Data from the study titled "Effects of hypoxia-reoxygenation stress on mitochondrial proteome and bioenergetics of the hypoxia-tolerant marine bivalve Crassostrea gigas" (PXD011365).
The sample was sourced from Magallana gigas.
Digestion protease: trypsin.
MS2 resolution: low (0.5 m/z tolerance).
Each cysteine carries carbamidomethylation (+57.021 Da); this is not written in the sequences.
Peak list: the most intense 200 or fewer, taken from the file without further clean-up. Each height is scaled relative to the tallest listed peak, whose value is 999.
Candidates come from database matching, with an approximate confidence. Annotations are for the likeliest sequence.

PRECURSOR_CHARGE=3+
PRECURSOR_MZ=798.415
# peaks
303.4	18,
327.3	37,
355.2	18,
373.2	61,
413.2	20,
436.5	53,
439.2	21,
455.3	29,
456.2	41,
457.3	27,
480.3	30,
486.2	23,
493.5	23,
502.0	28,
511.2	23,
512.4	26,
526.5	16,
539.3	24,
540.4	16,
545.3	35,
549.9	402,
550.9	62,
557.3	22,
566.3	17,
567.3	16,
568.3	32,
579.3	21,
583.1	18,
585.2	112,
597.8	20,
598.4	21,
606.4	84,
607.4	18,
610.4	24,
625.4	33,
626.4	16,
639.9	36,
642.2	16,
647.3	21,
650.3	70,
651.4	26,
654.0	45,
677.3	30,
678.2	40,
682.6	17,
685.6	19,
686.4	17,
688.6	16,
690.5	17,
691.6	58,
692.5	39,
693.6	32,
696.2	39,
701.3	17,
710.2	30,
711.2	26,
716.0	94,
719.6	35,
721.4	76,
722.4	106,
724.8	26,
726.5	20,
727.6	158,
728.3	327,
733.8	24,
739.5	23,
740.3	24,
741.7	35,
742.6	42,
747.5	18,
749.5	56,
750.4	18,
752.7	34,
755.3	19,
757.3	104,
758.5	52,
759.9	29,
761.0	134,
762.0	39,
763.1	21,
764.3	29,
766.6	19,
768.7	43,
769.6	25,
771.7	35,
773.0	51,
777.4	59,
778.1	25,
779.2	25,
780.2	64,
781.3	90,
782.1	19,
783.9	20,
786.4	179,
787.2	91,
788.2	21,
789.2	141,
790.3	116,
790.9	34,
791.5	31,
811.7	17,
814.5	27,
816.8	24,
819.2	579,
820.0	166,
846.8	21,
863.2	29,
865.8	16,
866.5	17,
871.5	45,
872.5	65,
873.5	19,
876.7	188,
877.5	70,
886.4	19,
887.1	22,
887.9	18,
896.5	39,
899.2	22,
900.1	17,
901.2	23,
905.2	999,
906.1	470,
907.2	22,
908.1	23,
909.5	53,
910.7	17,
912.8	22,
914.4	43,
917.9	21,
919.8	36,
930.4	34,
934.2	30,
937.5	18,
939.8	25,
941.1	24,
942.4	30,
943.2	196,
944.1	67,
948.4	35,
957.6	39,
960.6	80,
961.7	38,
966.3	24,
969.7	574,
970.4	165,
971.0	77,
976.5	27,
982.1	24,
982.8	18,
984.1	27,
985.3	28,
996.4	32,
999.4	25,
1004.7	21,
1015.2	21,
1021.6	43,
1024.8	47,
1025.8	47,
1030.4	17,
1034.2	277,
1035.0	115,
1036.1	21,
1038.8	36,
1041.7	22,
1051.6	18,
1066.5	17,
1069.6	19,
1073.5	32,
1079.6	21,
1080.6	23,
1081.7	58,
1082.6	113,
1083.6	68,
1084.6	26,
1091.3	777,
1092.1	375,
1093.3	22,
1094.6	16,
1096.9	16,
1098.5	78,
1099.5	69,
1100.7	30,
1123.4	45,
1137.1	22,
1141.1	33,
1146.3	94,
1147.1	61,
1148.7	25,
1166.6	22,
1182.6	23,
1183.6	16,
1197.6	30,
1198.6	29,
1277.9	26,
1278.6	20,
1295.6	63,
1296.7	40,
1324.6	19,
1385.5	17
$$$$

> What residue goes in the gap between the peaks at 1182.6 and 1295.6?
Taking the difference yields 113.0, in agreement with leucine or isoleucine (L/I), residue mass 113.1.

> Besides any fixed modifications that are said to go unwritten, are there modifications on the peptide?
No modifications to list.

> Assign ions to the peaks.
[(1098.5, "y9"), (549.9, "y9++"), (606.4, "y10++"), (819.2, "y15++"), (876.7, "y16++"), (905.2, "y17++"), (969.7, "y18++"), (1034.2, "y19++"), (1091.3, "y20++"), (761.0, "y21+++"), (456.2, "b4"), (585.2, "b5"), (757.3, "b7"), (1182.6, "b12"), (1295.6, "b13"), (786.4, "a8"), (758.5, "b7 isotope"), (1099.5, "y9 isotope"), (1183.6, "b12 isotope"), (1296.7, "b13 isotope")]

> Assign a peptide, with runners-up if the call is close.
IVNEEGDGPTGLIPAQQLEEKR
Confidence: confident, 99%